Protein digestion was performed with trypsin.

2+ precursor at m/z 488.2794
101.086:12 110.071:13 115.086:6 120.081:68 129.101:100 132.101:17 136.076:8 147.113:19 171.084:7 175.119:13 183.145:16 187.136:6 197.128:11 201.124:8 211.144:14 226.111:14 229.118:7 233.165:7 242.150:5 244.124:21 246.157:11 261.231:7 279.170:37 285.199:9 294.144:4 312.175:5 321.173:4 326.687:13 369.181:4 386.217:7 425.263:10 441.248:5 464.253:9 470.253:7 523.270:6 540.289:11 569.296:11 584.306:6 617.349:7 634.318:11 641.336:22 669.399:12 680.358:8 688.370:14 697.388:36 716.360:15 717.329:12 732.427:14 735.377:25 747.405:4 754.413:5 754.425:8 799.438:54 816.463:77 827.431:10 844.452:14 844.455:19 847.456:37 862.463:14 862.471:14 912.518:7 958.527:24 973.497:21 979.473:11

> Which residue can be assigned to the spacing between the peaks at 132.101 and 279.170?
Between the peaks lies a gap of 147.069, matching phenylalanine (F), for which the residue mass is 147.068.

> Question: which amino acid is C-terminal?
That is leucine or isoleucine (L/I).

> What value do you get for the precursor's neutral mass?
First m/z − 1.00728, then × 2: 974.544 Da.

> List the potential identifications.
KDDKPLFL 98%

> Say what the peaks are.
Imm-F (120.081), y1 (132.101), y2 (279.170), b5 (584.306), b6-NH3 (680.358), b6 (697.388), y6 (732.427), a7 (816.463), b7-NH3 (827.431), b7 (844.455), y7 (847.456)

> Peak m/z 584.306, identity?
Ion: b5. m/z: 584.306. Corresponds to the first 5 residues (KDDKP), charge 1+.

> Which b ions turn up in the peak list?
b5, b6 and b7.